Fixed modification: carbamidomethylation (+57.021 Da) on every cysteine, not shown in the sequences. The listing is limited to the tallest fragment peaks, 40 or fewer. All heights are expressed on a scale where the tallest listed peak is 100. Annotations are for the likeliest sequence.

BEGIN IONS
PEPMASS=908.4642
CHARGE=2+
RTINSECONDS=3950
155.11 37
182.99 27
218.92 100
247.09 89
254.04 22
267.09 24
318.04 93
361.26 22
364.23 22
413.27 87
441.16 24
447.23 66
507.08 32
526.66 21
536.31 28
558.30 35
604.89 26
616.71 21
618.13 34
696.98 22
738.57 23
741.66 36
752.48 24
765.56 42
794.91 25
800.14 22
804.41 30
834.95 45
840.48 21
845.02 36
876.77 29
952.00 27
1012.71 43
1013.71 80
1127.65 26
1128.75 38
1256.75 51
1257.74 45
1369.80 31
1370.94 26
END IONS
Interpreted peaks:
413.27,y3 +HEK
752.48,y6 +ILI
1012.71,y8 +PY
507.08,y8++
1127.65,y9 +D
1256.75,y10 +E
1369.80,y11 +L
834.95,y14++ +VAE
247.09,b2 +M(ox)V
447.23,b4 +AE
804.41,b7 +LED
1257.74,y10 iso1
1370.94,y11 iso1
Suggested sequence: M(ox)VAELEDPYILIHEK 0.99
Modifications: oxidation on M1
Precursor mass error: +0.8 ppm
Cleavages seen: 8 of 14
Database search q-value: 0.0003

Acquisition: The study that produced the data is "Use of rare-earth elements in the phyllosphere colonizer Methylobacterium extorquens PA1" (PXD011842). This sample is of Methylorubrum extorquens PA1 origin. Recorded for this sample: strain: PA1; material: bacterial cells. The enzyme used for digestion was trypsin. Peptides were fragmented with HCD and the spectra were recorded on Orbitrap Fusion. Fragments were measured at unit resolution, so match them within 0.5 m/z.